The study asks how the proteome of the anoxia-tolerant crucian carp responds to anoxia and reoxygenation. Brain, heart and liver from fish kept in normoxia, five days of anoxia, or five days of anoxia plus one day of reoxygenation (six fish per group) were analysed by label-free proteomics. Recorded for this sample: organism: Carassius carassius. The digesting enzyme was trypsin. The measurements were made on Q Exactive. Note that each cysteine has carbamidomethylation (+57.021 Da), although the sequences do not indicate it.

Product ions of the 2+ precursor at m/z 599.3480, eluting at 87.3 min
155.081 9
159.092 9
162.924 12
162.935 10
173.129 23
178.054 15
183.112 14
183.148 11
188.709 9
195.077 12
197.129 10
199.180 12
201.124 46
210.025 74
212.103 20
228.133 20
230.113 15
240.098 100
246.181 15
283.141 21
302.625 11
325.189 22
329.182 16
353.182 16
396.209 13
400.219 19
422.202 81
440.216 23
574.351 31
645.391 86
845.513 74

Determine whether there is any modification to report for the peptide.
Yes - cyclisation to pyroglutamate on the N-terminus.

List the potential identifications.
(pyro)-QQISLATQVVK
P(correct): 0.99

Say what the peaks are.
- int(IS-CO), 173.129
- int(IS-H2O), 183.112
- int(IS), 201.124
- a2, 212.103
- int(QV), 228.133
- int(TQ), 230.113
- b2, 240.098
- y2, 246.181
- a3, 325.189
- int(QIS), 329.182
- b3, 353.182
- int(ATQV), 400.219
- b4-H2O, 422.202
- b4, 440.216
- y5, 574.351
- y6, 645.391
- y8, 845.513

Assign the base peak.
The signal at m/z 240.098 corresponds to b2, namely the first 2 residues (QQ), charge 1+.

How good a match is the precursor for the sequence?
The error is +4.1 ppm, given a calculated m/z of 599.3455.